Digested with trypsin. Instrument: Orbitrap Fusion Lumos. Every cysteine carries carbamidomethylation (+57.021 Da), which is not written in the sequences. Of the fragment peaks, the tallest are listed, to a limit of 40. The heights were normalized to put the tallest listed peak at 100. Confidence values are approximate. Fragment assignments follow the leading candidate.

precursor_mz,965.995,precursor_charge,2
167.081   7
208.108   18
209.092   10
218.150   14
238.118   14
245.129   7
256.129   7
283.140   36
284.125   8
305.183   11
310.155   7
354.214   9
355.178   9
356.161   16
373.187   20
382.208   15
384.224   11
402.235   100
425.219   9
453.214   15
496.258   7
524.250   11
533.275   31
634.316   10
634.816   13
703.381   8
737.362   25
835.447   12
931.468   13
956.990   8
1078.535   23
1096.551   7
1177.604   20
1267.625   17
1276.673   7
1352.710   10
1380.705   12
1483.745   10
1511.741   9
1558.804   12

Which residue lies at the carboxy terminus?
Lysine (K).

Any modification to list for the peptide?
No, there is none to report.

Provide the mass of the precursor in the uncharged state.
That works out to 1929.975 Da: (m/z − 1.00728) × 2.

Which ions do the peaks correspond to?
218.150 is y2 +AK, 305.183 is y3 +S, 402.235 is y4 +P, 533.275 is y5 +M, 703.381 is y7 +GL, 931.468 is y9 +NN, 1078.535 is y10 +F, 1177.604 is y11 +V, 1276.673 is y12 +V, 1558.804 is y15 +PAN, 373.187 is b3 +QPF, 384.224 is y4-H2O, 208.108 is b2-H2O, 209.092 is b2-NH3, 355.178 is b3-H2O, 356.161 is b3-NH3, 453.214 is b4-NH3, 524.250 is b5-NH3, 737.362 is b7-NH3, 835.447 is b8-H2O, 1096.551 is b10-H2O, 1267.625 is b12-H2O, 1380.705 is b13-H2O, 1511.741 is b14-H2O, 956.990 is prec-H2O^2, 238.118 is PSA-H2O internal, 245.129 is PF internal, 256.129 is PSA internal, 283.140 is PAN internal, 382.208 is PANV internal

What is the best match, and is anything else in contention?
1. QPFPANVVFNNGLMPSAK [high]

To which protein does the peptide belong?
cellulase (Fjoh_1022, A5FL64), residues 21 to 38.

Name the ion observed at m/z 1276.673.
The peak at m/z 1276.673 is y12: the last 12 residues (VVFNNGLMPSAK), charge 1+.

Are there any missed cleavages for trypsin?
Missed cleavages: none.